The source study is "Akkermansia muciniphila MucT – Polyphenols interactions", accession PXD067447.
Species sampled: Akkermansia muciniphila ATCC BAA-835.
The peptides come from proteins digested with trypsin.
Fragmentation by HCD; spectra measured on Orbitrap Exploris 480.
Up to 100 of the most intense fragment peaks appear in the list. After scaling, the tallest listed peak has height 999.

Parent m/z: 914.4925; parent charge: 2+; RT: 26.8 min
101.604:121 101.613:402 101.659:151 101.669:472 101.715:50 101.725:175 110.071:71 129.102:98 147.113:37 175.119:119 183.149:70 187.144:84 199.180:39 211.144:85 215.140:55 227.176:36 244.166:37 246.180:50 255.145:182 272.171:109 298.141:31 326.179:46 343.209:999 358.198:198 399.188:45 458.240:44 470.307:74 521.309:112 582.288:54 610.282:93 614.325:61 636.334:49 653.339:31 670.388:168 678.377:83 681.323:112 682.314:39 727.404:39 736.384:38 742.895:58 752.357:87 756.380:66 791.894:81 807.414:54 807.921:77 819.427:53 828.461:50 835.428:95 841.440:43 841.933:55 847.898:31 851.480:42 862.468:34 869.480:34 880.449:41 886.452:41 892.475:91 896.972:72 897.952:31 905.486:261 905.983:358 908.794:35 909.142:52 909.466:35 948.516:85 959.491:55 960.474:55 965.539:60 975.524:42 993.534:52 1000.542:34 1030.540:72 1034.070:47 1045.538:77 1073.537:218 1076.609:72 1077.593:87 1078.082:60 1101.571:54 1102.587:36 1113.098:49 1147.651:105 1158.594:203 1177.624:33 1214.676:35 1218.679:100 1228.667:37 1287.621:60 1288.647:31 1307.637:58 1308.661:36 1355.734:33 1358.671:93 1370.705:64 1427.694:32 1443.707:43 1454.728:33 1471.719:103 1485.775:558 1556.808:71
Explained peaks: 343.209 y3; 1485.775 b15; 905.983 prec-NH3^2; 905.486 prec-H2O^2; 1158.594 y12; 255.145 y2-NH3; 670.388 b6; 175.119 y1; 272.171 y2; 1358.671 y14; 187.144 TL-CO internal; 470.307 b4; 1030.540 y10; 1556.808 b16; 614.325 y6; 1287.621 y13; 959.491 y9; 215.140 TL internal; 1101.571 b11; 828.461 y8; 636.334 b13^2; 326.179 y3-NH3; 458.240 y4; 851.480 b9-H2O; 727.404 b7; 199.180 a2; 227.176 b2; 1214.676 b12; 1000.542 b10; 869.480 b9
Proposed sequence: LLSRAEGAAMTLGVDAPR
Est. probability: 99%
Chemical formula: C77H134N24O25S; Cleavages seen: 15 of 17; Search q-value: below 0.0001; From protein: Uncharacterized protein (Amuc_1717, B2UMH9); Location: 341-358; Species: Akkermansia muciniphila; Order not fixed by the main ion series: S3-R4